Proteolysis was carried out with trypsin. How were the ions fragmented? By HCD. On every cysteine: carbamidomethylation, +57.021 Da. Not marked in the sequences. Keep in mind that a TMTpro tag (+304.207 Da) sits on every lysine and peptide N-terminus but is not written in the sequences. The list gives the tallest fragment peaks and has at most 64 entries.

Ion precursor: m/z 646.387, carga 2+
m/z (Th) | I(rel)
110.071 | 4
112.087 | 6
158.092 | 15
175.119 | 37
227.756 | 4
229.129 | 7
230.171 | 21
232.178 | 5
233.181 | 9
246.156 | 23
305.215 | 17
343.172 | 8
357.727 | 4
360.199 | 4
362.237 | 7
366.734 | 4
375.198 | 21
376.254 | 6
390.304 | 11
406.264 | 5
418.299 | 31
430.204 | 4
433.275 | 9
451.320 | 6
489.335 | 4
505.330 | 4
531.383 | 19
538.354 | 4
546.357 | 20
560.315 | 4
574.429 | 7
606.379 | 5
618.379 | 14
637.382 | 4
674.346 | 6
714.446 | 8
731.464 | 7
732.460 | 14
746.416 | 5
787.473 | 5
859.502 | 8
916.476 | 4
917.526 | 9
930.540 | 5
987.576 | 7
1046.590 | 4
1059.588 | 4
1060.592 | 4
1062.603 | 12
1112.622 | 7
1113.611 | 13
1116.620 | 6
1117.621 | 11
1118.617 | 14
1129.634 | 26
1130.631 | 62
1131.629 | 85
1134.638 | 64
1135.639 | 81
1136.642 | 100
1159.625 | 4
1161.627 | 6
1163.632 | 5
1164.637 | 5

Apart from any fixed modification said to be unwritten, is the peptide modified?
None.

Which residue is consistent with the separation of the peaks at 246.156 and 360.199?
The interval measures 114.043 and matches asparagine (N), residue mass 114.043.

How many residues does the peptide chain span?
It has 10 residues.

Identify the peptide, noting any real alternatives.
GALVSLSNAR - very high

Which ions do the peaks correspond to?
immonium R-NH3	112.087
y1-NH3	158.092
y1	175.119
y2-NH3	229.129
y2	246.156
whole tag	305.215
y3-NH3	343.172
y3	360.199
b1	362.237
y4-NH3	430.204
b2	433.275
b3	546.357
y5	560.315
precursor-H2O^2	637.382
b5-H2O	714.446
b5	732.460
y7	746.416
y8	859.502
y9	930.540

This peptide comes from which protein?
Proline-, glutamic acid- and leucine-rich protein 1 (PELP1, Q8IZL8), residues 89 to 98.

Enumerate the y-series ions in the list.
y1, y2, y3, y5, y7, y8 and y9.